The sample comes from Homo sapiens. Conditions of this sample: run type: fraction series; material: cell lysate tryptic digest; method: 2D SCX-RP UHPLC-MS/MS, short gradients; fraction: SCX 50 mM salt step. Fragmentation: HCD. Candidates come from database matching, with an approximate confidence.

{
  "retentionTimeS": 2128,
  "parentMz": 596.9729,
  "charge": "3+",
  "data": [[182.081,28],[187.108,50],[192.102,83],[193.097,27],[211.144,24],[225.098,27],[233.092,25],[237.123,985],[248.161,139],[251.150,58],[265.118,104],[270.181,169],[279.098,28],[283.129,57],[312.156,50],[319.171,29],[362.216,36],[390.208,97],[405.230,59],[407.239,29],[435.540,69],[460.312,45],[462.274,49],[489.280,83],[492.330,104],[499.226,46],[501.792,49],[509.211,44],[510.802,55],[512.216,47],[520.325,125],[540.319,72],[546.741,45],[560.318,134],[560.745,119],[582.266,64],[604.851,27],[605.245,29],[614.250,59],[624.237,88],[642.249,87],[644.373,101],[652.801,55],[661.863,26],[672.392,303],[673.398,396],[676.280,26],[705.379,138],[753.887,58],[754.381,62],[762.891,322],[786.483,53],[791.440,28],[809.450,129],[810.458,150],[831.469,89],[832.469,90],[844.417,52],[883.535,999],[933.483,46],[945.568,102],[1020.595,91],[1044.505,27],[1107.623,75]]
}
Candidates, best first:
  TYDSNTSHPLLAVAGSR (90%)
Modifications: none | Formula: C76H121N23O27 | Monoisotopic mass: 1787.8802 Da | Error: +9.3 ppm | Protein: Polycomb protein EED (EED, O75530) | Precursor neutral mass: 1787.897 Da | Residues the ladder does not order: N5-T6, G15-R17
Fragment matches:
y3	319.171
y4	390.208
y5	489.280
y6	560.318
y7	673.398
y8	786.483
y9	883.535
y10	1020.595
y10(2+)	510.802
y11	1107.623
y13(2+)	661.863
y14(2+)	705.379
y15(2+)	762.891
y16(2+)	844.417
b2	265.118
y10-H2O(2+)	501.792
y15-H2O(2+)	753.887
y15-NH3(2+)	754.381
a2	237.123
internal PL	211.144
internal SH	225.098
internal YD	279.098